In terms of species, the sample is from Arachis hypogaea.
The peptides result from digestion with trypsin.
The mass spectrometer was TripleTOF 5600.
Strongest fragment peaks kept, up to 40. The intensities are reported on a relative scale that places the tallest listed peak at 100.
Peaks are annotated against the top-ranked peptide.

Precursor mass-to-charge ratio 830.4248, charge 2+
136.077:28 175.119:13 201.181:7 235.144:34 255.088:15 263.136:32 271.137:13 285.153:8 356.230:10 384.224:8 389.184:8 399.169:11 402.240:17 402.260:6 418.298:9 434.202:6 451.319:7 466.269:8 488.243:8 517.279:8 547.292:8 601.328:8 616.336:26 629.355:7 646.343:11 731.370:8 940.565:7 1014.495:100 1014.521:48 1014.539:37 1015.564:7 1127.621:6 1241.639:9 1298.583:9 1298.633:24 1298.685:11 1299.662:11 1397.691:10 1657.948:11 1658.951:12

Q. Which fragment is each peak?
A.
- 175.119: y1
- 402.240: y3
- 517.279: y4
- 616.336: y5
- 731.370: y6
- 1014.495: y8
- 1241.639: y10
- 1298.633: y11
- 1397.691: y12
- 263.136: b2
- 646.343: b6
- 235.144: a2
- 271.137: VGN internal
- 285.153: GNL internal
- 384.224: VGNL internal
- 434.202: YVGN internal
- 136.077: Imm-Y

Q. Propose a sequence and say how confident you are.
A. VYVGNLPWDVDNIR - almost certain

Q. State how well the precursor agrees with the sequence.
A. The expected m/z is 830.4281, making the error -4.0 ppm.

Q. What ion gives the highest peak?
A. The ion observed at m/z 1014.495 is y8. It represents the last 8 residues (PWDVDNIR), charge 1+.

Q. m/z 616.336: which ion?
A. The peak at m/z 616.336 is the ion y5, which here means the last 5 residues (VDNIR), charge 1+.